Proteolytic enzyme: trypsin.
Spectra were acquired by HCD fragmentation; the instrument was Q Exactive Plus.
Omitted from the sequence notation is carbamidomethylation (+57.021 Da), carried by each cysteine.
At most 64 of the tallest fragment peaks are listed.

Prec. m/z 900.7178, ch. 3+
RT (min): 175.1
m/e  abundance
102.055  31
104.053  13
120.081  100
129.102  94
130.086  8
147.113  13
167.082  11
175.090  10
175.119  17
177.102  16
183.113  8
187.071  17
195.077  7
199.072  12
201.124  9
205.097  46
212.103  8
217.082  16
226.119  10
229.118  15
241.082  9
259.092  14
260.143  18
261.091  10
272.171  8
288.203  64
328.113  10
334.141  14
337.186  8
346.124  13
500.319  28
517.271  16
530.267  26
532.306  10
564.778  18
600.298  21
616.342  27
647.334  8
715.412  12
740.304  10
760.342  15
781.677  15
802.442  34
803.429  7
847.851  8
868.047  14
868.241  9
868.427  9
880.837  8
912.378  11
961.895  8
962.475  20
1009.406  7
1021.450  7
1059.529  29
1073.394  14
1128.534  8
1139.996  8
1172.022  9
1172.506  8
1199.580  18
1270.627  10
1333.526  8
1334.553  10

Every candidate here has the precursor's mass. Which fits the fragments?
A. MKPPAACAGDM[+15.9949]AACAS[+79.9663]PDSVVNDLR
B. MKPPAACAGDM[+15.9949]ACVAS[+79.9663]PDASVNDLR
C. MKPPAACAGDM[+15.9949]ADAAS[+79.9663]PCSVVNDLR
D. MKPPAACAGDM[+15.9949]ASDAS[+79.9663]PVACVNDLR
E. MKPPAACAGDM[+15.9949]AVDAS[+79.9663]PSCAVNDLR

C, sequence MKPPAACAGDM[+15.9949]ADAAS[+79.9663]PCSVVNDLR. Matching the b and y ions to the spectrum gives 7 for A, 5 for B, 10 for C, 5 for D and 5 for E.

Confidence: 95%
Peak labels: y1 175.12 | y2 288.20 | y4 517.27 | y5 616.34 | y6 715.41 | y7 802.44 | y8 962.48 | y9 1059.53 | y9^2 530.27 | b2 260.14 | y10-H3PO4^2 564.78 | y11-H3PO4 1199.58 | y11-H3PO4^2 600.30 | y12-H3PO4 1270.63 | y23-H3PO4^2 1172.02 | internal PPAA 337.19 | imm M 104.05